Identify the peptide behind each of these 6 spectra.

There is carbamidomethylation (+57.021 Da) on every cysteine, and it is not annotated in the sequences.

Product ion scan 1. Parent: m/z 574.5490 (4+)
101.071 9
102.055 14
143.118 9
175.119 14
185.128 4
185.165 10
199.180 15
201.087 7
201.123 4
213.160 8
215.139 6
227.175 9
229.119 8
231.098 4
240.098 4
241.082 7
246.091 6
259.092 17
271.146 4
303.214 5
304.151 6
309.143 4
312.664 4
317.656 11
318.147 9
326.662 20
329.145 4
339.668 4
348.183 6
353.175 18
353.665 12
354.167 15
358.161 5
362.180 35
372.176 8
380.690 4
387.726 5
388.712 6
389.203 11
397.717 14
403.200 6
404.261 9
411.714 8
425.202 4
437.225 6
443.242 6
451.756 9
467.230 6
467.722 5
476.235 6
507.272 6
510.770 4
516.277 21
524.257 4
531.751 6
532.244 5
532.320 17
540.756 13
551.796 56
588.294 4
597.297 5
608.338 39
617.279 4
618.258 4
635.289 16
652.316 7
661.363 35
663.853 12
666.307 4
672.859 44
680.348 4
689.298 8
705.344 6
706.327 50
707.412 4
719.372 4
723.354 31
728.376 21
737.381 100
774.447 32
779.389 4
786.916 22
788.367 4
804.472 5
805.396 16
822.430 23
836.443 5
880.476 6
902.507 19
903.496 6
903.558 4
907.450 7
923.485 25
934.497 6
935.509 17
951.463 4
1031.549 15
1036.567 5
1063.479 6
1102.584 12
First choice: [+43.0058]-QKHSQAVEELAEQLEQTKR, 99%
Modified residues: carbamylation on the N-terminus
Error: +2.4 ppm
Species: Homo sapiens
Order not fixed by the main ion series: Q1-H3
Matched peaks:
- 737.381: y_12^2+
- 551.796: y_9^2+
- 706.327: b_6-NH3
- 672.859: y_11^2+
- 608.338: y_10^2+
- 661.363: y_5
- 362.180: b_6^2+
- 774.447: y_6
- 723.354: b_6
- 786.916: y_13^2+
- 728.376: y_12-H2O^2+
- 516.277: y_8^2+
- 326.662: b_5^2+
- 902.507: y_7
- 353.175: b_6-H2O^2+
- 259.092: int(EE)
- 532.320: y_4
- 635.289: b_5-NH3
- 805.396: b_7-NH3
- 354.167: int(EEL-H2O)
- 1031.549: y_8
- 175.119: y_1
- 102.055: E immonium
- 540.756: b_9^2+
- 353.665: b_6-NH3^2+
- 1102.584: y_9
- 663.853: y_11-H2O^2+
- 317.656: b_5-H2O^2+
- 318.147: b_5-NH3^2+
- 101.071: Q immonium
- 404.261: y_3
- 451.756: y_7^2+
- 229.119: int(VE)
- 411.714: b_7^2+
- 372.176: int(EEL)
- 201.087: int(AE)
- 652.316: b_5
- 241.082: int(EE-H2O)
- 403.200: b_7-NH3^2+
- 531.751: b_9-H2O^2+
- 507.272: y_8-H2O^2+
- 443.242: y_7-NH3^2+
- 1063.479: b_9-NH3
- 437.225: b_3
- 467.230: b_8-H2O^2+
- 476.235: b_8^2+
- 705.344: b_6-H2O
- 303.214: y_2
- 532.244: b_9-NH3^2+
- 597.297: b_10^2+
- 467.722: b_8-NH3^2+
- 358.161: int(VEE)
- 387.726: y_6^2+
- 231.098: int(EE-CO)
- 329.145: int(AEQ)
- 524.257: b_4
- 588.294: b_10-H2O^2+
- 201.123: int(VE-CO)
- 185.128: int(LA)
- 951.463: b_8

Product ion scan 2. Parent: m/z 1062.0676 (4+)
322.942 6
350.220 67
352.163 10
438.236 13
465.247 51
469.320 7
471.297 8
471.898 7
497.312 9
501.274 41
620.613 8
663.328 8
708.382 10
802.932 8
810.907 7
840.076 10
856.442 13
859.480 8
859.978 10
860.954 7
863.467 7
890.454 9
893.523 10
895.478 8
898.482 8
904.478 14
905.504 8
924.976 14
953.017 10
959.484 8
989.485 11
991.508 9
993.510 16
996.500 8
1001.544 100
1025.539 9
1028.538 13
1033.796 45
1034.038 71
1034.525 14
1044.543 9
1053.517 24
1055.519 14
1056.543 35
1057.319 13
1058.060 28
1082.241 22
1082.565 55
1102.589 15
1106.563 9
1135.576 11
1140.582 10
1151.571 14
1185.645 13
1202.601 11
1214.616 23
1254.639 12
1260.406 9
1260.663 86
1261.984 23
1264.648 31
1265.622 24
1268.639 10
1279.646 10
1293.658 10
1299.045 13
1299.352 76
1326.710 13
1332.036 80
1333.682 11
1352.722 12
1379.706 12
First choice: LHVDPENFRLLGNVLVCVLAHHFGKEFTPPVQAAYQK selected as M+1, 90%
Modified residues: only the fixed ones
Species: Homo sapiens
Order not fixed by the main ion series: L1-H2, P5-V14, C17-L19, A20-F27, P29-A34, Y35-K37
Matched peaks:
- 1001.544: y_9
- 1260.663: y_33^3+
- 1332.036: y_35^3+
- 350.220: b_3
- 465.247: b_4
- 501.274: y_9^2+
- 1214.616: y_21^2+
- 1102.589: y_10
- 438.236: y_3
- 1057.319: prec-H2O^4+
- 1028.538: y_18^2+
- 352.163: int(HVD)
- 859.978: b_15^2+ iso1
- 859.480: b_15^2+
- 802.932: b_14^2+

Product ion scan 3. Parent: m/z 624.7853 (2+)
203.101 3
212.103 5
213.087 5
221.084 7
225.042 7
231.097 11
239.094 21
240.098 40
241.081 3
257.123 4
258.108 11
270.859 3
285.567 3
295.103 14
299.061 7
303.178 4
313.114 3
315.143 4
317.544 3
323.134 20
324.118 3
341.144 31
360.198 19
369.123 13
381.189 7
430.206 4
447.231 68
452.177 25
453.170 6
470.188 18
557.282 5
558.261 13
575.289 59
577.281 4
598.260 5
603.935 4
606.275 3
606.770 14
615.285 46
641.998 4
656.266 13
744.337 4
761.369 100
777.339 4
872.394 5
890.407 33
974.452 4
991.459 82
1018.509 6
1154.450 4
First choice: Q[+0.9840]QTEWQSGQR, 98%
Modified residues: deamidation on Q1
Error: +2.4 ppm
Species: Homo sapiens
Order not fixed by the main ion series: Q1-Q2, Q9-R10
Matched peaks:
- 761.369: y_6
- 991.459: y_8
- 447.231: y_4
- 575.289: y_5
- 240.098: b_2-H2O
- 890.407: y_7
- 341.144: b_3-H2O
- 360.198: y_3
- 470.188: b_4-H2O
- 558.261: y_5-NH3
- 656.266: b_5-H2O
- 231.097: int(TE)
- 258.108: b_2
- 381.189: y_6^2+
- 213.087: int(TE-H2O)
- 872.394: y_7-H2O
- 557.282: y_5-H2O
- 744.337: y_6-NH3
- 430.206: y_4-NH3
- 315.143: int(WQ)
- 303.178: y_2
- 241.081: b_2-NH3
- 203.101: int(TE-CO)

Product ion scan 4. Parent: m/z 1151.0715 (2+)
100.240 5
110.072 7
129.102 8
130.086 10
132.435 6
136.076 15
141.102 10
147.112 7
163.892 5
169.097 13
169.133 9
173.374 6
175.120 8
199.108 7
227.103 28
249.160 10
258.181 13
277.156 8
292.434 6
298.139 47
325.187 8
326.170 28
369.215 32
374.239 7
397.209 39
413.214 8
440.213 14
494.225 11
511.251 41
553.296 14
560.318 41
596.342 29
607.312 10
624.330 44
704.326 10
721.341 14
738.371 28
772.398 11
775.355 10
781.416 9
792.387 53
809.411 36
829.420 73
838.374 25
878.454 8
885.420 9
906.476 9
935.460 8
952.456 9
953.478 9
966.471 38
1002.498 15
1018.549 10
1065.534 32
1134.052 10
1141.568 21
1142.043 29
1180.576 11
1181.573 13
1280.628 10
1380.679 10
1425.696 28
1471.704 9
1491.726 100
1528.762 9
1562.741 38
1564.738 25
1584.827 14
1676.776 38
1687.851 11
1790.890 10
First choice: APEVNLNAPDVDVHGPDWNLK selected as M+1, 90%
Modified residues: none
Species: Homo sapiens
Order not fixed by the main ion series: A1-P2, D10-V11, P16-D17, N19-L20
Matched peaks:
- 1491.726: y_13
- 829.420: y_7
- 792.387: b_8-NH3
- 298.139: b_3
- 624.330: b_6
- 511.251: b_5
- 560.318: y_4
- 397.209: b_4
- 1562.741: y_14
- 966.471: y_8
- 1676.776: y_15
- 809.411: b_8
- 369.215: a_4
- 1065.534: y_9
- 596.342: a_6
- 1142.043: prec-NH3^2+
- 227.103: int(PE)
- 738.371: b_7
- 326.170: int(PEV)
- 1141.568: prec-H2O^2+
- 440.213: int(PEVN)
- 721.341: b_7-NH3
- 553.296: int(PEVNL)
- 1181.573: y_10 iso1
- 169.097: b_2
- 1180.576: y_10
- 772.398: y_6
- 494.225: b_5-NH3
- 141.102: a_2
- 130.086: y_1-NH3
- 607.312: b_6-NH3
- 781.416: a_8
- 1471.704: b_14
- 952.456: y_17^2+
- 906.476: b_9
- 1528.762: b_15
- 413.214: int(NLNA)
- 129.102: y_1-H2O
- 374.239: y_3
- 110.072: H immonium
- 147.112: y_1
- 199.108: int(PE-CO)

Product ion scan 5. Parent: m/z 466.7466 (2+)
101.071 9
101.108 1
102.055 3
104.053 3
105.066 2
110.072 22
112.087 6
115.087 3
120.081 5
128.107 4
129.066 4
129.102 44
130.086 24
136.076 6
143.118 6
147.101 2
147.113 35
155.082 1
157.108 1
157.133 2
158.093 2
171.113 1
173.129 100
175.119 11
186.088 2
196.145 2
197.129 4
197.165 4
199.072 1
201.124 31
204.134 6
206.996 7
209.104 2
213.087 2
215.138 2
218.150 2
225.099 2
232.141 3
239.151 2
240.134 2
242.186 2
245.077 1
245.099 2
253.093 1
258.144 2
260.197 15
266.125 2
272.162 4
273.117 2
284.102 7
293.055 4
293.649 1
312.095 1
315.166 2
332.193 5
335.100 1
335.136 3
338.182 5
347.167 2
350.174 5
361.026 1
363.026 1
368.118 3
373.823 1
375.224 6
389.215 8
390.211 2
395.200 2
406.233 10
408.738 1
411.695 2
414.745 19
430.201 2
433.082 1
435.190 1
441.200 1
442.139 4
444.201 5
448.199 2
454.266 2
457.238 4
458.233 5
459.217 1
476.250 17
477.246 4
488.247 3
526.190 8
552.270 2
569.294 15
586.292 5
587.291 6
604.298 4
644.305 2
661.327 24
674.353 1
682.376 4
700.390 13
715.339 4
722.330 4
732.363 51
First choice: SLAGQSGQGK, 99%
Modified residues: none
Error: +6.8 ppm
Species: Homo sapiens
Order not fixed by the main ion series: S1-L2, G4-Q5
Matched peaks:
- 173.129: a_2
- 732.363: y_8
- 129.102: y_1-H2O
- 147.113: y_1
- 201.124: b_2
- 130.086: y_1-NH3
- 661.327: y_7
- 476.250: y_5
- 101.071: Q immonium
- 389.215: y_4
- 204.134: y_2
- 332.193: y_3
- 586.292: y_6-H2O
- 458.233: prec-NH3^2+
- 272.162: b_3
- 129.066: int(AG)
- 715.339: y_8-NH3
- 457.238: b_5
- 315.166: y_3-NH3
- 644.305: y_7-NH3
- 186.088: int(GQ)
- 273.117: int(GQS)
- 158.093: int(GQ-CO)
- 293.649: y_6-H2O^2+
- 101.108: K immonium
- 459.217: y_5-NH3

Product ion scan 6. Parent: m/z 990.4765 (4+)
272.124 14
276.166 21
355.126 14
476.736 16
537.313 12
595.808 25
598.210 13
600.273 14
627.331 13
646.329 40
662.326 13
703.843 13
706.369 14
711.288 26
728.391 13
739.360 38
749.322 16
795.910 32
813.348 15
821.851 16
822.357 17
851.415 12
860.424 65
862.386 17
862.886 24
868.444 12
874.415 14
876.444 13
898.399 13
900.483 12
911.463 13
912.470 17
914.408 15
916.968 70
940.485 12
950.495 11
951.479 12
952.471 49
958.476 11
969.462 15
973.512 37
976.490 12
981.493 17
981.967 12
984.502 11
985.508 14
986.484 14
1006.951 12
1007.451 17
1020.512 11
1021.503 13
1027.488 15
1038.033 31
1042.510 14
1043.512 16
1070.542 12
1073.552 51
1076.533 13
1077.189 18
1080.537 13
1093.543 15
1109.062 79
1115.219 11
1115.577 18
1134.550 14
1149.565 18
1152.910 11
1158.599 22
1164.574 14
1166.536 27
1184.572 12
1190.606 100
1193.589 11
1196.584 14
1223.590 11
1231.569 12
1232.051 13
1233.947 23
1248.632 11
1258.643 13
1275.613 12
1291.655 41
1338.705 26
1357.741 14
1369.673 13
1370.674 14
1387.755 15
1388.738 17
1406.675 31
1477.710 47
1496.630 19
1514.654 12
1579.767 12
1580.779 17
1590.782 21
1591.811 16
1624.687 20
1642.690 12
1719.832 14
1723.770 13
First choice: EEGGENLDQAREDAQVAAEILEIADTPSGDKTSLETR selected as M+1, 90%
Modified residues: none
Species: Homo sapiens
Order not fixed by the main ion series: G3-E5, N6-L7, D8-R11, E12-A14, S28-K31, T32-E35, T36-R37
Matched peaks:
- 1190.606: y_11
- 1109.062: y_21^2+
- 916.968: y_17^2+
- 860.424: y_16^2+
- 1073.552: y_20^2+
- 1477.710: y_14
- 1291.655: y_12
- 646.329: y_12^2+
- 739.360: y_14^2+
- 973.512: y_18^2+
- 795.910: y_15^2+
- 1406.675: y_13
- 1038.033: y_19^2+
- 711.288: b_7-H2O
- 595.808: y_11^2+
- 862.886: b_16-NH3^2+
- 1233.947: y_35^3+
- 1158.599: y_22^2+
- 1590.782: y_15
- 276.166: y_2
- 1624.687: b_15-H2O
- 1496.630: b_14-H2O
- 1077.189: y_30^3+
- 822.357: b_15^2+ iso1
- 862.386: b_16-H2O^2+
- 1007.451: b_19^2+ iso1
- 749.322: b_14-NH3^2+
- 821.851: b_15^2+
- 1093.543: y_10
- 813.348: b_15-NH3^2+
- 706.369: y_6
- 272.124: int(AAE)
- 355.126: b_4-H2O
- 1719.832: y_16
- 600.273: b_11^2+
- 598.210: b_6-H2O
- 1076.533: y_10-NH3
- 1723.770: b_16-H2O
- 703.843: y_13^2+
- 898.399: b_17-NH3^2+
- 851.415: y_16-H2O^2+
- 1642.690: b_15
- 1184.572: b_22^2+
- 1514.654: b_14
- 1006.951: b_19^2+
- 1152.910: y_32^3+

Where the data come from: This one is from Homo sapiens. The protease used was trypsin. The technique used to fragment the peptides was HCD.